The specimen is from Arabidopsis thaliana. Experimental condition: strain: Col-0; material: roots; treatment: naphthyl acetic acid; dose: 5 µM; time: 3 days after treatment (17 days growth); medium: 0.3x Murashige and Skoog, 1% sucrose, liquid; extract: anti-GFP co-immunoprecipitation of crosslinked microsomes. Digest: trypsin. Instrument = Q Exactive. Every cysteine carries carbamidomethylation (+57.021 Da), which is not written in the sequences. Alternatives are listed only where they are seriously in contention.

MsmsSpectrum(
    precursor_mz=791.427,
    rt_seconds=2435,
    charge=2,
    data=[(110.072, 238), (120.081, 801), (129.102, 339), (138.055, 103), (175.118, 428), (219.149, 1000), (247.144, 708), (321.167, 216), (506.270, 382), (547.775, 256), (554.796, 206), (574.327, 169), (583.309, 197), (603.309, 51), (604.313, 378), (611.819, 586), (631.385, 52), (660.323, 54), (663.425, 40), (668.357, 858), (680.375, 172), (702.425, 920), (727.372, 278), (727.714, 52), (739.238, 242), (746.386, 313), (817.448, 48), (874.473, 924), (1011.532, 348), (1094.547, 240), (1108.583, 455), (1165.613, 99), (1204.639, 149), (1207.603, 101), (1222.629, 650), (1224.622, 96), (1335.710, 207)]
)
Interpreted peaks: 631.385: y6, 702.425: y7, 817.448: y8, 874.473: y9, 1011.532: y10, 506.270: y10++, 1108.583: y11, 554.796: y11++, 1165.613: y12, 583.309: y12++, 1335.710: y14, 668.357: y14++, 247.144: b2, 1222.629: b13, 611.819: b13++, 129.102: y1-H2O, 603.309: y13-NH3++, 219.149: a2, 110.072: immonium H, 120.081: immonium F
Top candidate: FVIGGPHGDAGLTGRK, very strong
Modified residues: none
Intensity explained: 73%
Cleavages seen: 9 of 15
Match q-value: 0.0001
Neutral mass: 1580.839 Da
Order not fixed by the main ion series: F1-V2, I3-G4, G11-T13, G14-K16